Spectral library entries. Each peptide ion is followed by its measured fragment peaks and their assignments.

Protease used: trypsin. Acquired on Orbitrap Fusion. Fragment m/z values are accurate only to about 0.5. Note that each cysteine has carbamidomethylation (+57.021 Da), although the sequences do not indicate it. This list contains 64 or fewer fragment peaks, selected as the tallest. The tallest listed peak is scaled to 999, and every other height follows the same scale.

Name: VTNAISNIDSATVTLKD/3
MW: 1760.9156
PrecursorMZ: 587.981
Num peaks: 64
129.2 999
136.1 309
147.1 208
157.1 180
159.1 331
173.1 530 a(2)
175.2 227
183.2 236 b(2)-H2O
185.1 239
186.1 258
187.2 386
199.2 191
200.2 215
201.1 616 b(2)
202.2 336
203.1 164
215.2 311
228.2 206
229.1 176
242.2 269
262.2 581 y(2)
287.2 276 a(3)
297.2 188 b(3)-H2O
299.2 183
315.2 318 b(3)
341.2 162
343.2 179
358.2 242 y(3)-NH3 or a(4)
375.3 275 y(3)
386.2 673 b(4)
387.2 224 b(4) M+1
400.3 205
430.2 259
471.3 214 a(5)
476.3 630 y(4)
482.2 181 b(5)-NH3
499.3 506 b(5)
500.3 237
557.3 168
569.3 281 b(6)-NH3
570.3 200
575.3 459 y(5)
576.3 213 y(5) M+1
580.3 318
614.3 305
676.4 552 y(6)
677.4 248 y(6) M+1
682.3 254 b(7)-H2O
683.3 287 b(7)-NH3
700.3 388 b(7)
701.3 173 b(7) M+1
747.4 321 y(7)
748.4 188 y(7) M+1
784.4 198
813.4 207 b(8)
816.4 163
834.4 613 y(8)
835.4 290 y(8) M+1
931.4 290
932.4 189
947.4 185
949.4 865 y(9)
950.4 460 y(9) M+1
962.5 254
Confidence in the match: almost certain